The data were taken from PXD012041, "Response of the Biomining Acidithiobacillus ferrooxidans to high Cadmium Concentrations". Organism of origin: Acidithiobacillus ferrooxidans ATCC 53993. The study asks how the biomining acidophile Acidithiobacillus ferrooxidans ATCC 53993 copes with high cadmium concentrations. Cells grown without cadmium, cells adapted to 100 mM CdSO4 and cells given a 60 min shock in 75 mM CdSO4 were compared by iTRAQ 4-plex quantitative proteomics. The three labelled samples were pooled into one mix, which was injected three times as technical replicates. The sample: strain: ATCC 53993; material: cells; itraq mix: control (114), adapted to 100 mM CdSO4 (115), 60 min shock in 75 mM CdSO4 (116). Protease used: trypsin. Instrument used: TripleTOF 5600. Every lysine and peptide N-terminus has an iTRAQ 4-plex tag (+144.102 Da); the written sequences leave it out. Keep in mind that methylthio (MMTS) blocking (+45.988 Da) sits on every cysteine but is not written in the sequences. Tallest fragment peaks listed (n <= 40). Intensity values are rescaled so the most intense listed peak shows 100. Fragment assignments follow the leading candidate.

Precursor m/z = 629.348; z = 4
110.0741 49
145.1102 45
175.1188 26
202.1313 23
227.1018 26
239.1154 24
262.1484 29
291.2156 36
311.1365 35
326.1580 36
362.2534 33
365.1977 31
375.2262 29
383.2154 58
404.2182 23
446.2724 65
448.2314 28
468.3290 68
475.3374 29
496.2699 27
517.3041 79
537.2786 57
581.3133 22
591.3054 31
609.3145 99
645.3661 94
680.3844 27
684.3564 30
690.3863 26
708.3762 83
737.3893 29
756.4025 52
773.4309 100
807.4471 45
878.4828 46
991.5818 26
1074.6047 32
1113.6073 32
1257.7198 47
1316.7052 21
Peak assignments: 110.0741 immonium H | 145.1102 whole tag | 175.1188 y1 | 227.1018 PE internal | 239.1154 TH internal | 262.1484 y2 | 383.2154 b2 | 446.2724 y4 | 517.3041 y5 | 581.3133 b15+++ | 591.3054 b4-H2O | 609.3145 b4 | 645.3661 y6 | 680.3844 a5 | 708.3762 b5 | 756.4025 y7-NH3 | 773.4309 y7 | 807.4471 b6 | 878.4828 b7 | 991.5818 b8 | 1074.6047 b9-H2O | 1316.7052 b11
Best match: HTPEVVAITHSLNPTQQAALSR
Est. probability: 99%
PTMs: only the fixed ones
Explained intensity: 64%
Cleavages seen: 13 of 21
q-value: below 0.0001
Organism: Acidithiobacillus ferrooxidans